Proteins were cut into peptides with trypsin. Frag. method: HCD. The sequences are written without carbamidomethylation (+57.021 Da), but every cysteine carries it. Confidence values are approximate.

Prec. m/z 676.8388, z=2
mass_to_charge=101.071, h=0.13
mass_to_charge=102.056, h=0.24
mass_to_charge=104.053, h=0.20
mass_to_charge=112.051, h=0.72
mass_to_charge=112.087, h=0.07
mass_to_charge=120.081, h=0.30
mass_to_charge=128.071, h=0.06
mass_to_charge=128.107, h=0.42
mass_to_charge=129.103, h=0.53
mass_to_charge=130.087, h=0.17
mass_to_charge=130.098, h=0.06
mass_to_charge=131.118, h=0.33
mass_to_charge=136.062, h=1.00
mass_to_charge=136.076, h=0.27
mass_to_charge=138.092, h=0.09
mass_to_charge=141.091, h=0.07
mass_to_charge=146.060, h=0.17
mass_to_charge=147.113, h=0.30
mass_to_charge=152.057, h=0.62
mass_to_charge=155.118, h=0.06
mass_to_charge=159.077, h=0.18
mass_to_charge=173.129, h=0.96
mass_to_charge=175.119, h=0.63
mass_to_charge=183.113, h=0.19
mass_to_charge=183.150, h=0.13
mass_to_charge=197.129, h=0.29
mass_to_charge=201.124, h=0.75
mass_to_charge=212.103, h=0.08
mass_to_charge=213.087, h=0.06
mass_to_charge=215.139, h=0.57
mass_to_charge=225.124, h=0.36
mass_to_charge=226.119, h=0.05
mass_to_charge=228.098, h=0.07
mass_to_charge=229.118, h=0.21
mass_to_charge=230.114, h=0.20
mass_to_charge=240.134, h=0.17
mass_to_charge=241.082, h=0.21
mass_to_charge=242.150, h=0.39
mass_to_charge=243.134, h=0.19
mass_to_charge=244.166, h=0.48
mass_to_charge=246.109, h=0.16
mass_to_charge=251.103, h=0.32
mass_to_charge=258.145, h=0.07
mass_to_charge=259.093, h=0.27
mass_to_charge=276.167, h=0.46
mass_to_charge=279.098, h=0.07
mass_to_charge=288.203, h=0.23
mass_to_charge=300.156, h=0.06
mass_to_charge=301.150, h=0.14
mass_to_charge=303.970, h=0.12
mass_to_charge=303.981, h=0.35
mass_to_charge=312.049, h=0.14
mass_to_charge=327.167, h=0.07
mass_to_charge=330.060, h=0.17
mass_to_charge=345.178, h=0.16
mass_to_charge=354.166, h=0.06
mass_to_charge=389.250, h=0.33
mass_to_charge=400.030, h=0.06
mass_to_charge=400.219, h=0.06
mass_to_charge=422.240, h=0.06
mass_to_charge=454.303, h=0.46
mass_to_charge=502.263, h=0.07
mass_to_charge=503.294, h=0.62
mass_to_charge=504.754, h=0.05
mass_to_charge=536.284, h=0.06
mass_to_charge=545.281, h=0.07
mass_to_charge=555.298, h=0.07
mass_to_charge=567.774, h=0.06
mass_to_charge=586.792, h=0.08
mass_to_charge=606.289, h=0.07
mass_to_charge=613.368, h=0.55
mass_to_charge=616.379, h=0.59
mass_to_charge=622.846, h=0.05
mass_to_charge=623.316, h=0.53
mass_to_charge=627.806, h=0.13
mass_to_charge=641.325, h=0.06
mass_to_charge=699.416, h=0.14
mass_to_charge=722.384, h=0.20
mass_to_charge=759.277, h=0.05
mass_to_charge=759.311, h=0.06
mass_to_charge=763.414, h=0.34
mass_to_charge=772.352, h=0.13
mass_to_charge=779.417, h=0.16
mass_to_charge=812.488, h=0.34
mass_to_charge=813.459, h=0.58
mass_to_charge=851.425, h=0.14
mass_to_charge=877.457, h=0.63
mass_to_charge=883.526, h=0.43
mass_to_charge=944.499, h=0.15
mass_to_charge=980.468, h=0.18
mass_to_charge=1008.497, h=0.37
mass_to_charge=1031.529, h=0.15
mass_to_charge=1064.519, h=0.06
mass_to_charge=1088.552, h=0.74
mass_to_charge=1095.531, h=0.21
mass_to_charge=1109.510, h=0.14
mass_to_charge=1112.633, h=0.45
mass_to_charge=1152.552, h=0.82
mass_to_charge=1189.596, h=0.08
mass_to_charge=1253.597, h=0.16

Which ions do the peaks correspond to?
{"104.05": "Imm-M", "112.09": "Imm-R-NH3", "173.13": "a2+", "175.12": "y1+", "183.11": "b2-H2O+", "201.12": "b2+", "228.10": "int TGS-H2O", "240.13": "b3-H2O+", "246.11": "int TGS", "258.15": "b3+", "276.17": "y2+", "327.17": "b4-H2O+", "345.18": "b4+", "389.25": "y3+", "503.29": "y4+", "504.75": "y8++", "567.77": "y10-H2O++", "616.38": "y5+", "699.42": "y6-CH4SO+", "763.41": "y6+", "813.46": "y7-CH4SO+", "877.46": "y7+", "944.50": "y8-CH4SO+", "1008.50": "y8+", "1031.53": "y9-CH4SO+", "1088.55": "y10-CH4SO+", "1095.53": "y9+", "1152.55": "y10+", "1189.60": "y11-CH4SO+", "1253.60": "y11+"}

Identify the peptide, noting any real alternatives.
* VTGSMNM(+15.99)LNLTR: very high, 99%

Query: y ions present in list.
y1, y2, y3, y4, y5, y6, y7, y8, y9, y10 and y11.